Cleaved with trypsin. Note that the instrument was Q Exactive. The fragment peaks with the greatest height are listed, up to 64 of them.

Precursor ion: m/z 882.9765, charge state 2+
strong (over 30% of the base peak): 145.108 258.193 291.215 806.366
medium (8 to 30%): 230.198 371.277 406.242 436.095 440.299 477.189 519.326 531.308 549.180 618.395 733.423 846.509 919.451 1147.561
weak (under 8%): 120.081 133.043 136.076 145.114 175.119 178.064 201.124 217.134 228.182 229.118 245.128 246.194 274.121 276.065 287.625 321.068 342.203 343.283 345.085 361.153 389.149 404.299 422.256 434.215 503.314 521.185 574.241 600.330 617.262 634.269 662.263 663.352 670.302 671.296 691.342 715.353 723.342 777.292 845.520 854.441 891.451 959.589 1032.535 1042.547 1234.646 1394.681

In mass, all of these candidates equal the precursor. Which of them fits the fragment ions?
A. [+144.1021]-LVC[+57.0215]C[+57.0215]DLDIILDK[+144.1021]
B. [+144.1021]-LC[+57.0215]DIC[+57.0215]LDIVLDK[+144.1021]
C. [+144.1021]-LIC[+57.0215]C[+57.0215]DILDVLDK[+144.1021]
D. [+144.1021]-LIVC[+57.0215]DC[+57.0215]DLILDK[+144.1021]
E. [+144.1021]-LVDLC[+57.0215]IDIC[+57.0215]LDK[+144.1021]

The answer is C. Ion types: b and y; matched: 4 for A, 10 for B, 17 for C, 6 for D and 4 for E.

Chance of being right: 99%
Peak assignments: 133.04 immonium C(cam); 145.11 cleaved tag; 201.12 int DI-CO; 229.12 int DI; 230.20 a1; 258.19 b1; 274.12 int IC[+57.0215]; 276.07 int C[+57.0215]D; 291.22 y1; 321.07 int C[+57.0215]C[+57.0215]; 342.20 int DIL; 343.28 a2; 371.28 b2; 389.15 int C[+57.0215]DI; 406.24 y2; 436.10 int C[+57.0215]C[+57.0215]D; 503.31 a3; 519.33 y3; 531.31 b3; 549.18 int IC[+57.0215]C[+57.0215]D; 618.40 y4; 691.34 b4; 733.42 y5; 806.37 b5; 846.51 y6; 891.45 a6; 919.45 b6; 959.59 y7; 1032.54 b7; 1147.56 b8; 1234.65 y9; 1394.68 y10